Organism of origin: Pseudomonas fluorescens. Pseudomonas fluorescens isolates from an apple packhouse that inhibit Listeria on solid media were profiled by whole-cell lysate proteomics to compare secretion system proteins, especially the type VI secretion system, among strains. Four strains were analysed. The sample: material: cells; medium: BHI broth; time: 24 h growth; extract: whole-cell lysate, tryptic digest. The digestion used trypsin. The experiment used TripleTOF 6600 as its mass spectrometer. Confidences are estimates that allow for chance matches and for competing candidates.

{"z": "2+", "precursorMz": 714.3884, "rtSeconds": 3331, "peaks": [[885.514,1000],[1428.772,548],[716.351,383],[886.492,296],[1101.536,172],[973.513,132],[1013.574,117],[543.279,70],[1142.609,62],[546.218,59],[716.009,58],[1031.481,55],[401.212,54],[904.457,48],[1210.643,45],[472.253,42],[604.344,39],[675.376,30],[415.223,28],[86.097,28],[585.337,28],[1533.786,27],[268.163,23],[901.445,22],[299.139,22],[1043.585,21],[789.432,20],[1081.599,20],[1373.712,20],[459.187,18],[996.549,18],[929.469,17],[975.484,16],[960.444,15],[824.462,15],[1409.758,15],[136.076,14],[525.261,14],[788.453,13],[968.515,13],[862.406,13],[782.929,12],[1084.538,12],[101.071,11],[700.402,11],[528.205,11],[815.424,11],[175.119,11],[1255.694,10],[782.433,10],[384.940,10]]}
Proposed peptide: ATLEQPLATQTVR
How sure: probable
Mods: none
Chemical formula: C61H106N18O21
Calculated monoisotopic mass: 1426.7780 Da
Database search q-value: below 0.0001
Annotated peaks: 86.097 is immonium L/I, 101.071 is immonium Q, 175.119 is y1, 268.163 is b3-H2O, 415.223 is b4, 525.261 is b5-H2O, 543.279 is b5, 604.344 is y5, 675.376 is y6, 788.453 is y7, 824.462 is b8, 885.514 is y8, 996.549 is y9-NH3, 1013.574 is y9, 1142.609 is y10, 1255.694 is y11